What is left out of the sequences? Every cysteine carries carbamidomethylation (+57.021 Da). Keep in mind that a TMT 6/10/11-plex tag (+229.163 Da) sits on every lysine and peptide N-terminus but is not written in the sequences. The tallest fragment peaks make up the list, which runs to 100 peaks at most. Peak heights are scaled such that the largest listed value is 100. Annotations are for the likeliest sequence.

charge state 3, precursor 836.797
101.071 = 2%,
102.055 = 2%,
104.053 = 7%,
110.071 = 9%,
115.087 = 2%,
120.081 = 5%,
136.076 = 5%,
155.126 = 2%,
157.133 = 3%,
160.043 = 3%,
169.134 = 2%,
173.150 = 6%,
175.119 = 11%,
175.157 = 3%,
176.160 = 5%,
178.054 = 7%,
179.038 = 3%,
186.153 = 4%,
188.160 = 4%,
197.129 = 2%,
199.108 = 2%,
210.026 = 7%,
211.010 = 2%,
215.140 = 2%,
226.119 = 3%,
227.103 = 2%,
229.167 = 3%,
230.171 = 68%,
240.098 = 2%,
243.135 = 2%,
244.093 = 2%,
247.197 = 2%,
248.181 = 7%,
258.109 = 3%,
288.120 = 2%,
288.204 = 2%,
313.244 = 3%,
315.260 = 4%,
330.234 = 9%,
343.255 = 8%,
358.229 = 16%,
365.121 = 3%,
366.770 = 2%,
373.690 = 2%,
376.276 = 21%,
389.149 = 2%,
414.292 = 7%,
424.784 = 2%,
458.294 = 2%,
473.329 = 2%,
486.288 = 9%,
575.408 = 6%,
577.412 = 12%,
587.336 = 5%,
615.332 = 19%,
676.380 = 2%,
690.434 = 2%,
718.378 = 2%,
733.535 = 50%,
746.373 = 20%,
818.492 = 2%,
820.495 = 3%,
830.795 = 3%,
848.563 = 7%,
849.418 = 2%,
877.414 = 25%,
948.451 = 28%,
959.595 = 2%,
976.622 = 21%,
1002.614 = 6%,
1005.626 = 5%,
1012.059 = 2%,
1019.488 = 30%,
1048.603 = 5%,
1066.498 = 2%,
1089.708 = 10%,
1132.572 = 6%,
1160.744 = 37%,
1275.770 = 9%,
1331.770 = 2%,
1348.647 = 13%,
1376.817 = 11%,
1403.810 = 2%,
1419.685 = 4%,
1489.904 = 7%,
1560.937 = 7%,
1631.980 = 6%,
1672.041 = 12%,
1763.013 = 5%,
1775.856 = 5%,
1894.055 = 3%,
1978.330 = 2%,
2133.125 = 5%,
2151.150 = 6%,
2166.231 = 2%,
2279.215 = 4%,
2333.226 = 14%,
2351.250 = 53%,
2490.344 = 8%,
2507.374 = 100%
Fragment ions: y1 at 376.276, y2 at 733.535, y3 at 848.563, y3^2+ at 424.784, y4 at 976.622, y5 at 1089.708, y6 at 1160.744, y7 at 1275.770, y8 at 1376.817, y9 at 1489.904, y10 at 1560.937, y11 at 1631.980, y12 at 1763.013, y13 at 1894.055, y14^2+ at 1012.059, y15 at 2151.150, b1 at 358.229, b2 at 486.288, b3 at 615.332, b4 at 746.373, b5 at 877.414, b6 at 948.451, b7 at 1019.488, b8 at 1132.572, b10 at 1348.647, b11 at 1419.685, b14 at 1775.856, b15 at 2133.125, y4-17 at 959.595, a1 at 330.234, a2 at 458.294, a3 at 587.336, a4 at 718.378, a5 at 849.418, prec-18^3+ at 830.795, int(LT-18) at 197.129, int(LT) at 215.140, int(QE-18) at 240.098, int(QD) at 244.093, int(QE) at 258.109, int(TDA) at 288.120, int(QEM) at 389.149, Q immonium at 101.071, E immonium at 102.055, M immonium at 104.053, whole tag at 230.171
Putative IDs:
1. QQEMMAALTDAIQDKK | confident
Mods: only the fixed ones
Elemental formula: C99[13C]12H189N24[15N]3O33S2
Intensity explained: 57%
Backbone bonds with an ion: 15 of 15
Protein: Stalled ribosome sensor GCN1 (GCN1, Q92616)
Measured neutral mass: 2507.369 Da
Residues the ladder does not order: none

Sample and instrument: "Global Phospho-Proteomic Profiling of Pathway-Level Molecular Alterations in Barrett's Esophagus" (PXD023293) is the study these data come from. The material is from Homo sapiens. Sample details: material: esophageal biopsy; multiplexed: Barrett's esophagus, paired adjacent normal and non-Barrett's control biopsies. Peptides were generated by digestion with trypsin. Data acquired on Q Exactive HF-X. These are deconvoluted peaks, so an ion of higher charge, the precursor included, can appear at its 1+ m/z.